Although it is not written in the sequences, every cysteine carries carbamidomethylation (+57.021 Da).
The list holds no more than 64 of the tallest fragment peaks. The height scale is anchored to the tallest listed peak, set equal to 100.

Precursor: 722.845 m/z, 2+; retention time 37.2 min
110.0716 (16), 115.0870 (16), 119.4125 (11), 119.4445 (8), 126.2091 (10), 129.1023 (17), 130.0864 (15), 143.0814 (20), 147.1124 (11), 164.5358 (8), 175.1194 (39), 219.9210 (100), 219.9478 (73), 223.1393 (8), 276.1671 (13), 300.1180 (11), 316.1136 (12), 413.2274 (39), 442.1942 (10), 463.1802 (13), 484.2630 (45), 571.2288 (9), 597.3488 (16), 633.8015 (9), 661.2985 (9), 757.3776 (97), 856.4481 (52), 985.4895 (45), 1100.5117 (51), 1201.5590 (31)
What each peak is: 175.1194 -> y1 +R, 276.1671 -> y2 +T, 413.2274 -> y3 +H, 484.2630 -> y4 +A, 597.3488 -> y5 +L, 757.3776 -> y6 +C, 856.4481 -> y7 +V, 985.4895 -> y8 +E, 1100.5117 -> y9 +D, 1201.5590 -> y10 +T, 143.0814 -> b2 +AA, 442.1942 -> b5-H2O, 115.0870 -> a2, 110.0716 -> imm H
Leading candidate: AATTDEVCLAHTR (0.99)
Modified residues: only the fixed ones | Monoisotopic mass: 1443.6776 Da | Intensity explained: 60% | Bonds covered: 11 of 12 | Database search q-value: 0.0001

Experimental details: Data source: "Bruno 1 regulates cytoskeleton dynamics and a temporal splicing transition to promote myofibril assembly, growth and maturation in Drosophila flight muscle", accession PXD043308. The sample comes from Drosophila melanogaster. The sample: material: flight muscle. Digestion protease: trypsin. The spectra come from Q Exactive HF, and fragmentation was by HCD.